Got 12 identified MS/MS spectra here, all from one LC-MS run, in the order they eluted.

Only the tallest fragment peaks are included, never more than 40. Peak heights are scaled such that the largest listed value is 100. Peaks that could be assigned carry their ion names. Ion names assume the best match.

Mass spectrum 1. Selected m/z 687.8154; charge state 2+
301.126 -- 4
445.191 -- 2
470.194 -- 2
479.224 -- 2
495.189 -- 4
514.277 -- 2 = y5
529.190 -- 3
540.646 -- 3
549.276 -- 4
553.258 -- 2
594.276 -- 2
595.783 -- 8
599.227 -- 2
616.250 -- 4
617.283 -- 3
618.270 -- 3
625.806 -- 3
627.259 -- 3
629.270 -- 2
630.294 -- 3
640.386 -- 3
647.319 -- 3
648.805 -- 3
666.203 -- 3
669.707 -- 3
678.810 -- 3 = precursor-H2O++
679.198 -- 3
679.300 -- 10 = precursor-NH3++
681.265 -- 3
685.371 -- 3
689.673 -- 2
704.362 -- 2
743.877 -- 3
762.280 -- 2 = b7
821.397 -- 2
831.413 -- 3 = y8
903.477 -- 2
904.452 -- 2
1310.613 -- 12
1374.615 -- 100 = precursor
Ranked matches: {"YDGHAM(+15.99)AVGPNAR": "probable"}
Calculated mass: 1373.6146 Da
Cleavages seen: 3 of 12
Neutral mass: 1373.616 Da

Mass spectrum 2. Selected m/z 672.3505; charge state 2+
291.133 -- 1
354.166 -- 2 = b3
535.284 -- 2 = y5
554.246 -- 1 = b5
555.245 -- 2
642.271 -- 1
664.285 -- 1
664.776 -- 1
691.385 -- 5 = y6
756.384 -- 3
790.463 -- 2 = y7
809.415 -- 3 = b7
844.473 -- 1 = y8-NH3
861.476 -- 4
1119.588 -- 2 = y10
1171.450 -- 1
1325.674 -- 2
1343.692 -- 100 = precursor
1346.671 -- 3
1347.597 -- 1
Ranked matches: {"(-17.03)-QLEEAVRPYGAK": "probable"}
Calculated mass: 1342.6881 Da
Cleavages seen: 5 of 11
Neutral mass: 1342.686 Da

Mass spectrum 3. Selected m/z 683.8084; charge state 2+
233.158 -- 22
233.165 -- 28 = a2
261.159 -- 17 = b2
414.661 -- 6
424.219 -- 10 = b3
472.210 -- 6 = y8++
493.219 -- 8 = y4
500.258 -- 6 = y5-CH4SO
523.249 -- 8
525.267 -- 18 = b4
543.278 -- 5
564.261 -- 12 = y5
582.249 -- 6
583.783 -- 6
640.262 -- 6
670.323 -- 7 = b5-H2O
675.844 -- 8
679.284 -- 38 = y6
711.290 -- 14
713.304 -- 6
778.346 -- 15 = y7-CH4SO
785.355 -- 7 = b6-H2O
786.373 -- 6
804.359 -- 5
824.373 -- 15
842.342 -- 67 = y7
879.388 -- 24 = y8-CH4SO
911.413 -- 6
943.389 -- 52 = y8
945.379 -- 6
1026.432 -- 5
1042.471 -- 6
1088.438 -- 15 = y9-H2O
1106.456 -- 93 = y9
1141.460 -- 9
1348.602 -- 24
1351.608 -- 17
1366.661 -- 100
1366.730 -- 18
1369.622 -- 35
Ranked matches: {"FLYTYDAM(+15.99)GNR": "secure"}
Calculated mass: 1365.6023 Da
Cleavages seen: 6 of 10
Neutral mass: 1365.602 Da
Probable co-eluting peptide: ILDNSIEDYER, 2+, precursor 683.82. Ions: b5 543.278, y4 582.249, y5 711.290, y6 824.373, y7 911.413

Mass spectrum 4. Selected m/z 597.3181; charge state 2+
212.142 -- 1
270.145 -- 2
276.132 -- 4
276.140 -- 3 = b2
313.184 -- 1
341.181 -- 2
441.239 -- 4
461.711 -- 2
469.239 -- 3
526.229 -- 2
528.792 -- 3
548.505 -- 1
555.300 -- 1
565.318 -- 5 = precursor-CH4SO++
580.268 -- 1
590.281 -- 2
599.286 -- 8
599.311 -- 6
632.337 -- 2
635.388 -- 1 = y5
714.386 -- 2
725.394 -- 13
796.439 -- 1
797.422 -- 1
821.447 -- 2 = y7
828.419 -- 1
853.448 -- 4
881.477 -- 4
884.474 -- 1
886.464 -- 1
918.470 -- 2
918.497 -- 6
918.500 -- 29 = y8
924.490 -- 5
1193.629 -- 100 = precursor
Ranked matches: {"M(+15.99)KPGEFISLR": "probable"}
Calculated mass: 1192.6274 Da
Cleavages seen: 3 of 9
Neutral mass: 1192.622 Da

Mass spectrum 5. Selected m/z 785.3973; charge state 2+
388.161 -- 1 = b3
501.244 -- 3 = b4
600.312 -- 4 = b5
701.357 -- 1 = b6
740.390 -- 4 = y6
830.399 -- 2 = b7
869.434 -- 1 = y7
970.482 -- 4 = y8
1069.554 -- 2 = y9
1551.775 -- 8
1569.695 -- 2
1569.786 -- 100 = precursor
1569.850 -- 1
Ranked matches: {"HSYLVTEPEELPR": "probable"}
Calculated mass: 1568.7835 Da
Cleavages seen: 5 of 12
Neutral mass: 1568.780 Da

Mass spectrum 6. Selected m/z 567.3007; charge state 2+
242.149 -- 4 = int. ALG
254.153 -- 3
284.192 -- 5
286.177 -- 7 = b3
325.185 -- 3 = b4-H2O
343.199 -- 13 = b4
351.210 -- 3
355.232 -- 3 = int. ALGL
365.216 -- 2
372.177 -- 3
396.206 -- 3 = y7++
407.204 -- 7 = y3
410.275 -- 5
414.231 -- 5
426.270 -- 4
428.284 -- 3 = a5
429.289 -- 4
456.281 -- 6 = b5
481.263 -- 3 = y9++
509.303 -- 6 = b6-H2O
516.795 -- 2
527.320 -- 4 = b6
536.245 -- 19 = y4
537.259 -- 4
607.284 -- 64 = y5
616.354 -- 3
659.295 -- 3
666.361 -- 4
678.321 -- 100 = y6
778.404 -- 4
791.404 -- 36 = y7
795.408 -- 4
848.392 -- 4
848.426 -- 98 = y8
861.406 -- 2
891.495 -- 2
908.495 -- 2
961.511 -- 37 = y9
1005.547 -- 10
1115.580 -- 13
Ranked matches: {"TALGLAAETMR": "secure"}
Calculated mass: 1132.5910 Da
Cleavages seen: 7 of 10
Neutral mass: 1132.587 Da

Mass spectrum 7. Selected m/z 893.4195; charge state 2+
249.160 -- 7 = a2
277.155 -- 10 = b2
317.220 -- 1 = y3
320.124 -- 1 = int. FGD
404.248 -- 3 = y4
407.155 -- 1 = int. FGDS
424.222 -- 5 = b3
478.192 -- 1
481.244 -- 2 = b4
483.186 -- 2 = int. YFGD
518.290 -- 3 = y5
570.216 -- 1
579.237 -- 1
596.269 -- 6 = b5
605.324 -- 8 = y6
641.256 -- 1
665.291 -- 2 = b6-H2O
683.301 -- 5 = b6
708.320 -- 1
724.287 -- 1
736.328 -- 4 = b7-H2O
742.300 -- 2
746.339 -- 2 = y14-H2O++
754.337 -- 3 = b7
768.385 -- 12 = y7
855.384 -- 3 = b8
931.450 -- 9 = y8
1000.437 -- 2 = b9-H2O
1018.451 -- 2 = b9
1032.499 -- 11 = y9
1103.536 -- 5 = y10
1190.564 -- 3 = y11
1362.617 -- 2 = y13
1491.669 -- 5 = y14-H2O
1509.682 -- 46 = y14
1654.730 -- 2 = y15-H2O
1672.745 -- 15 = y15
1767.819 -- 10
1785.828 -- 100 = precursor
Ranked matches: {"IYFGDSATYYSNSGLK": "secure"}
Calculated mass: 1784.8257 Da
Cleavages seen: 13 of 15
Neutral mass: 1784.824 Da

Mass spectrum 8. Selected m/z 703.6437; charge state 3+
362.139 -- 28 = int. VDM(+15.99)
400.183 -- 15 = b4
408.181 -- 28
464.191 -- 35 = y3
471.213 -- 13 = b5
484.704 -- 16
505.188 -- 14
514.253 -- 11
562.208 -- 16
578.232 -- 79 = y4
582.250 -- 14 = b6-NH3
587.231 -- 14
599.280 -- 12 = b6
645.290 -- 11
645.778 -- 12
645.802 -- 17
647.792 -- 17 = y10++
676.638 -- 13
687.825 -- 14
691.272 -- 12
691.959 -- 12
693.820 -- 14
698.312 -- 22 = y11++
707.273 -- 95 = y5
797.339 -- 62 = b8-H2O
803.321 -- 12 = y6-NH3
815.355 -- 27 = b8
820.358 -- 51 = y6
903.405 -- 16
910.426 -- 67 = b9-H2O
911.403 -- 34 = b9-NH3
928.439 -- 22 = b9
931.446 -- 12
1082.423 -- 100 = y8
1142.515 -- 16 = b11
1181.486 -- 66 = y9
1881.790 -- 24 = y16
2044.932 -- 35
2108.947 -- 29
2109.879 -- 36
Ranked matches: {"LNGDAQDTIVDM(+15.99)LENC(+57.02)ER": "secure"}
Calculated mass: 2107.9150 Da
Cleavages seen: 13 of 17
Neutral mass: 2107.909 Da

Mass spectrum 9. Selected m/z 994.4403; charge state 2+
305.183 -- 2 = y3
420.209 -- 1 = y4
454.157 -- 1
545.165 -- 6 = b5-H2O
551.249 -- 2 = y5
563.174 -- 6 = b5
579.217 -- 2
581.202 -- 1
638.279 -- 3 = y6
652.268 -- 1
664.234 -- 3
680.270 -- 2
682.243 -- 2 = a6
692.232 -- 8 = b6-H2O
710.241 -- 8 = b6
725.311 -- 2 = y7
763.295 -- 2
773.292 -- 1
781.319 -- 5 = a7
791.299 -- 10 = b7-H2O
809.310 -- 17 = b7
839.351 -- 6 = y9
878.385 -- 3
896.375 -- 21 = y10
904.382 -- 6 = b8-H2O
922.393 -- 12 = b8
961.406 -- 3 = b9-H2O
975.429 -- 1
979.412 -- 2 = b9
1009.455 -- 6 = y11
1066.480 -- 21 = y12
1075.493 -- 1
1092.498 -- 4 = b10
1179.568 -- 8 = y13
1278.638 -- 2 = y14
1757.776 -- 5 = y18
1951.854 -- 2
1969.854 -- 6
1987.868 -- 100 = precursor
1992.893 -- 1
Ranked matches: {"ETGC(+57.02)DFVIGLGGGSSMDSAK": "secure"}
Calculated mass: 1986.8663 Da
Cleavages seen: 13 of 19
Neutral mass: 1986.866 Da

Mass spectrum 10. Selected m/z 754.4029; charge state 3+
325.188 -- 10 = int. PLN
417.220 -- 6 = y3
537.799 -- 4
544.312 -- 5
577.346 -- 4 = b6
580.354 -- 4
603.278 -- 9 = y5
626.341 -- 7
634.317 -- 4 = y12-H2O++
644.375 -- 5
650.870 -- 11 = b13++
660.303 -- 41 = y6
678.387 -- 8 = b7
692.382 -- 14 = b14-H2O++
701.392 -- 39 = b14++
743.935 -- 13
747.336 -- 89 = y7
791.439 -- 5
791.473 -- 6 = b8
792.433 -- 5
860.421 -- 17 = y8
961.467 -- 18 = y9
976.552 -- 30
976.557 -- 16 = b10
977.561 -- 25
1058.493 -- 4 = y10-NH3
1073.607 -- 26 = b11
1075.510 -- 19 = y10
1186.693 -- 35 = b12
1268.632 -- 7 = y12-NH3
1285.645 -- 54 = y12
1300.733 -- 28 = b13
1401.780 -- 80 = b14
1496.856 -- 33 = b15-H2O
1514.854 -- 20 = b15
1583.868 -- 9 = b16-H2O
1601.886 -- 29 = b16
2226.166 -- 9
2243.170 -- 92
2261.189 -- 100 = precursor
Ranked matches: {"VGLGHLTLGQPLNTLSGGENQR": "secure"}
Calculated mass: 2260.1924 Da
Cleavages seen: 12 of 21
Neutral mass: 2260.187 Da

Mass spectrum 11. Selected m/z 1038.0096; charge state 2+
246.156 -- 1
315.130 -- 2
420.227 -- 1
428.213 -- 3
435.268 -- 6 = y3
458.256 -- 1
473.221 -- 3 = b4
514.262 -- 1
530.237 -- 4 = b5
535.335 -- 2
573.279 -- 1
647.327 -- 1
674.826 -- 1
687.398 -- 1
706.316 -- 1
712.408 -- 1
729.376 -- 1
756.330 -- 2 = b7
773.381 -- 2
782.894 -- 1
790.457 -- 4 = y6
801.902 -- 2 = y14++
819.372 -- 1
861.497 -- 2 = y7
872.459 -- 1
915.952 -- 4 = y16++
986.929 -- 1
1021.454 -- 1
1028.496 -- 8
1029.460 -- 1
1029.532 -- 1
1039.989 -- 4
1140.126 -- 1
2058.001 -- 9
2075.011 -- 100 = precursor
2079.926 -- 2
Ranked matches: {"MLNNGPETEDIAQQVFIR": "probable"}
Calculated mass: 2074.0153 Da
Cleavages seen: 7 of 17
Neutral mass: 2074.005 Da

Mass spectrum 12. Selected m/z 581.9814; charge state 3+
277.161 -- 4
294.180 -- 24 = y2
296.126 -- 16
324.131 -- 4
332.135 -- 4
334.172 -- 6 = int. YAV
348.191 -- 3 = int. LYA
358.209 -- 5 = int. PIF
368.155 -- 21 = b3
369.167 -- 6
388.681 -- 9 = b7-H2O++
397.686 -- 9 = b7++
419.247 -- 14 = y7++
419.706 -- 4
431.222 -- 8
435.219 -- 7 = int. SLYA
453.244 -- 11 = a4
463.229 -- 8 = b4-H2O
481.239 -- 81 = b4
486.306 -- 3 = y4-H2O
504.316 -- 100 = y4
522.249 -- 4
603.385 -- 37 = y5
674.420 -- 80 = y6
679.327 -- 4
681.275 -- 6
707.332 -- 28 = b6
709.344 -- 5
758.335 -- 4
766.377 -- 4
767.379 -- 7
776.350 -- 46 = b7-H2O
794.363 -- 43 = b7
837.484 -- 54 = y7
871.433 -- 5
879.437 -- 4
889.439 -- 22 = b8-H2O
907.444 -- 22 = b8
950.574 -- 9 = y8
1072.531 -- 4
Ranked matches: {"HTEIPESLYAVPIFK": "secure"}
Calculated mass: 1742.9243 Da
Cleavages seen: 9 of 14
Neutral mass: 1742.922 Da

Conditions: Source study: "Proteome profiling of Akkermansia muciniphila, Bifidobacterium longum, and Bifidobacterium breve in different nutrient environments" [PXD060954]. Organism: Akkermansia muciniphila ATCC BAA-835. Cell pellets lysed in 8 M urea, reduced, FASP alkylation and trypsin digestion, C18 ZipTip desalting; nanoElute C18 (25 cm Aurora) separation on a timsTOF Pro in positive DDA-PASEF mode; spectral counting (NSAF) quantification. The sample: strain: ATCC BAA-835; treatment: monoculture; medium: BHI base medium; material: cell pellet; time: 24 h. Proteins were proteolysed with trypsin. Note that the instrument was timsTOF Pro.